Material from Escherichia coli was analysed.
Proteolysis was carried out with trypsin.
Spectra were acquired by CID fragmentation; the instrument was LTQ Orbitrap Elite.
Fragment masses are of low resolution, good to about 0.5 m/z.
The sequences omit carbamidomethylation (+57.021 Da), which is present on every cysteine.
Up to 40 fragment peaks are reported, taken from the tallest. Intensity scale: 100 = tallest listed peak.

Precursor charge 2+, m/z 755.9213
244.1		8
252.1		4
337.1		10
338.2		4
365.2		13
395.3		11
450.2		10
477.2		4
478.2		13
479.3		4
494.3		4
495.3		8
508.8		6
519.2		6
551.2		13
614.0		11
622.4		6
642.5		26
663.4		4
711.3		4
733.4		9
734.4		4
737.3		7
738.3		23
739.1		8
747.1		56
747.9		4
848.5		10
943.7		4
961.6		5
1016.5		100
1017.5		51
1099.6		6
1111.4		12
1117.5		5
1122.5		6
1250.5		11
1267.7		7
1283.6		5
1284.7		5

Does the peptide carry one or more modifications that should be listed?
No reportable modification.

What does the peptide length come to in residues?
14 residues.

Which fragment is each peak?
- y2, 244.1
- y4, 519.2
- y6, 733.4
- y7, 848.5
- y9, 1016.5
- y9(2+), 508.8
- y11(2+), 614.0
- y12, 1283.6
- y12(2+), 642.5
- b5, 495.3
- b7, 663.4
- b12, 1267.7
- b4-NH3, 365.2
- b5-H2O, 477.2
- b5-NH3, 478.2
- b11-NH3, 1122.5
- b12-NH3, 1250.5
- y10-H2O or a11, 1111.4
- precursor-H2O(2+), 747.1
- b5-NH3 iso1, 479.3
- y6 iso1, 734.4
- y9 iso1, 1017.5

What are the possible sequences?
LNGPLPADTLFQPK
Match confidence: 0.99